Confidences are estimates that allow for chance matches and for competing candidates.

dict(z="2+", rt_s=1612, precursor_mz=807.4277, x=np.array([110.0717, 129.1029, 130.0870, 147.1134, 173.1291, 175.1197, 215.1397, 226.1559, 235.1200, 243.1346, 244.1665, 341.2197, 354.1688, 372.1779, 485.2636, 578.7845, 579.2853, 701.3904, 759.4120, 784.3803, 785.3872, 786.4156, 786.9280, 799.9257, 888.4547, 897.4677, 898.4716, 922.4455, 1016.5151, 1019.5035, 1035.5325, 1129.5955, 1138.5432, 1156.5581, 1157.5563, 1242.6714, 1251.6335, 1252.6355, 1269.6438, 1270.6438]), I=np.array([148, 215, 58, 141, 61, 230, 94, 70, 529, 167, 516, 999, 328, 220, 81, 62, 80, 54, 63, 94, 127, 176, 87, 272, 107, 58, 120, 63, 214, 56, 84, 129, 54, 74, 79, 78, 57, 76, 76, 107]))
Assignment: IEELLQEDQNVKR
Assignment confidence: very strong, 99%
Runners-up: none
Share of listed intensity explained: 26% | Backbone bonds with an ion: 7 of 12 | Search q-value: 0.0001 | Observed mass: 1612.841 Da | Order not fixed by the main ion series: I1-E2, D8-K12
Peak labels:
175.1197	y1
759.4120	y6
888.4547	y7
1016.5151	y8
1129.5955	y9
243.1346	b2
372.1779	b3
485.2636	b4
354.1688	b3-H2O
215.1397	a2

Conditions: Protease for the digest: trypsin. Acquired with HCD fragmentation.